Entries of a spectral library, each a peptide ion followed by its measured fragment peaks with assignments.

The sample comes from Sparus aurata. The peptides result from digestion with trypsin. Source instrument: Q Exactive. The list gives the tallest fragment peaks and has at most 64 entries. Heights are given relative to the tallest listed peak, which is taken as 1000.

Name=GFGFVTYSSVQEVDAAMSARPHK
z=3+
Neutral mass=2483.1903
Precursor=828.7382
> {173.127, 89}
> {175.117, 123}
> {177.101, 395} = a2
> {197.127, 140}
> {201.122, 171}
> {204.085, 143}
> {205.096, 286} = b2
> {215.137, 117}
> {221.127, 91}
> {228.133, 214}
> {229.116, 100}
> {246.125, 78}
> {258.108, 150} = internal DAA
> {259.142, 95}
> {262.117, 387} = b3
> {262.149, 109}
> {265.116, 91}
> {274.120, 450} = internal AAM
> {284.137, 97}
> {307.142, 91}
> {329.179, 87}
> {331.141, 108}
> {346.115, 184}
> {348.168, 233}
> {357.175, 100} = internal VQE
> {381.189, 234} = a4
> {383.206, 77}
> {409.184, 113} = b4
> {459.199, 193}
> {480.258, 76}
> {501.179, 76}
> {695.395, 164} = y6
> {785.822, 77}
> {813.904, 113}
> {820.337, 115}
> {826.429, 149} = y7
> {830.455, 110}
> {832.412, 125}
> {856.917, 206} = y16++
> {897.464, 197} = y8
> {903.445, 205}
> {931.504, 125}
> {938.452, 138} = y17++
> {968.506, 277} = y9
> {980.471, 106}
> {988.970, 353} = y18++
> {1016.529, 199}
> {1020.996, 75}
> {1029.499, 84} = y19-H2O++
> {1038.506, 126} = y19++
> {1051.471, 104}
> {1083.533, 237} = y10
> {1087.571, 200}
> {1101.606, 82}
> {1148.583, 90}
> {1182.613, 126}
> {1183.604, 144}
> {1198.660, 1000}
> {1216.610, 188}
> {1311.640, 117} = y12
> {1312.630, 134}
> {1344.659, 141}
> {1383.748, 129}
> {1439.697, 150} = y13
Confidence: 99%

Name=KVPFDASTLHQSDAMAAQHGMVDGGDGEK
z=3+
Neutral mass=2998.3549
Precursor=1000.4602
> {217.132, 65} = internal PF-CO
> {228.169, 81} = b2
> {245.127, 46} = internal PF
> {282.884, 63}
> {324.128, 39}
> {333.175, 171} = y3
> {360.153, 151} = internal PFD
> {431.191, 49} = internal PFDA
> {442.011, 52}
> {551.233, 105} = y11++
> {562.243, 218} = y6
> {587.318, 41} = b5
> {606.753, 43} = y12-NH3++
> {635.786, 38}
> {650.780, 55} = y13++
> {677.267, 142} = y7
> {686.298, 57} = y14++
> {713.848, 48} = b13++
> {714.341, 39}
> {732.349, 37}
> {736.819, 45}
> {776.340, 63} = y8
> {785.802, 63}
> {787.334, 41} = y16++
> {869.410, 58}
> {891.402, 40}
> {892.385, 51} = y26+++
> {907.385, 46} = y9
> {918.728, 53}
> {924.732, 411} = y27+++
> {925.066, 1000} = y27+++ M+1
> {958.089, 71}
> {964.397, 245} = y10
> {968.446, 42}
> {997.472, 54}
> {1012.424, 42}
> {1020.922, 108} = y20++
> {1048.962, 41}
> {1077.964, 47}
> {1101.456, 199} = y11
> {1106.477, 77}
> {1171.503, 37} = y23++
> {1172.005, 67} = y23++ M+1
> {1199.529, 62}
> {1207.022, 64} = y24++
> {1212.496, 47} = y12-NH3
> {1221.016, 54}
> {1229.517, 78} = y12
> {1264.536, 60} = y25++
> {1270.562, 47}
> {1300.547, 65} = y13
> {1322.547, 37}
> {1338.074, 41} = y26++
> {1371.586, 49} = y14
> {1378.095, 44}
> {1386.597, 241} = y27++
> {1401.602, 58}
> {1436.627, 37}
> {1472.637, 56}
> {1543.676, 53}
> {1672.729, 72}
> {1759.277, 39}
> {1768.061, 63}
> {1775.716, 40} = y18
Confidence: 99%